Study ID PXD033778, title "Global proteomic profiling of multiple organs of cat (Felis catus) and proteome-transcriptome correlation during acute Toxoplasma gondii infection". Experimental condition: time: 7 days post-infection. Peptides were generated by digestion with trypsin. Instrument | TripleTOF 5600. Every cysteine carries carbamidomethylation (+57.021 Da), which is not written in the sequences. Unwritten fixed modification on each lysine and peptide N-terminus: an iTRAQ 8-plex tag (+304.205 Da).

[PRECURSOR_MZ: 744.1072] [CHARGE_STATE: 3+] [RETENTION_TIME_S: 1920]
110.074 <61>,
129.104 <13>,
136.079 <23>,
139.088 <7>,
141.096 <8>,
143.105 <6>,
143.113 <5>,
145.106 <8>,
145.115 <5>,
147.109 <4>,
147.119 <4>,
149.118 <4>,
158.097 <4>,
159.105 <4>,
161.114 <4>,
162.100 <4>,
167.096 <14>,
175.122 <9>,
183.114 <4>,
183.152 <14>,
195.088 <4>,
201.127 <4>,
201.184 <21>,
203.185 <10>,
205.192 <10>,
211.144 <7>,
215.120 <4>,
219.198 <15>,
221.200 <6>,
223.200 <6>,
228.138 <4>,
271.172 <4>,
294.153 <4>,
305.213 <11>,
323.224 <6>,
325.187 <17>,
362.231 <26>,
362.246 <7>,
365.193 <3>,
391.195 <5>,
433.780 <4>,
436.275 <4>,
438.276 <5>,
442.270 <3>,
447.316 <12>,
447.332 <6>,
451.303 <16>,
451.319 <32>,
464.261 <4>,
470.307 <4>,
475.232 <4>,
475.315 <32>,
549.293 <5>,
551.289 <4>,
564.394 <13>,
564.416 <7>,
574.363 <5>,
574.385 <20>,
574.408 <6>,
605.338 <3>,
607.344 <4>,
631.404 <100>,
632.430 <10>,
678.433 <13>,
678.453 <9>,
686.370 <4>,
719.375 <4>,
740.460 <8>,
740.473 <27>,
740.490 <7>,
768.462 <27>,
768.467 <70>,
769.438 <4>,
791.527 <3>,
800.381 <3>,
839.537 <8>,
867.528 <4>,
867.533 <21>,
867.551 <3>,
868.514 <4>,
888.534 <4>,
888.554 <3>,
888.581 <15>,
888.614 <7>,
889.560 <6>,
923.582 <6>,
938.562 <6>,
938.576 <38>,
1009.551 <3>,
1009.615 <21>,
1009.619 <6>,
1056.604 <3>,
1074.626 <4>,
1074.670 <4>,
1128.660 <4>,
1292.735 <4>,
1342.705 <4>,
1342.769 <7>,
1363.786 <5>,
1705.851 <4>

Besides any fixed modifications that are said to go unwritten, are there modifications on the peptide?
No modification to report.

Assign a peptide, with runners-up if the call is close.
GIVGHVAAFGEPLNIK, near certain

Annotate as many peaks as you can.
110.074 -> imm H; 195.088 -> int. GH; 211.144 -> int. PL; 294.153 -> int. VGH; 305.213 -> intact tag; 325.187 -> int. PLN; 362.231 -> b1; 365.193 -> int. GHVA; 436.275 -> y5-NH3++; 447.316 -> a2; 451.319 -> y1; 475.315 -> b2; 564.394 -> y2; 574.385 -> b3; 607.344 -> b10++; 631.404 -> b4; 678.453 -> y3; 740.473 -> a5; 768.467 -> b5; 791.527 -> y4; 839.537 -> a6; 867.533 -> b6; 888.581 -> y5; 938.576 -> b7; 1009.615 -> b8; 1074.626 -> y7; 1292.735 -> y9; 1363.786 -> y10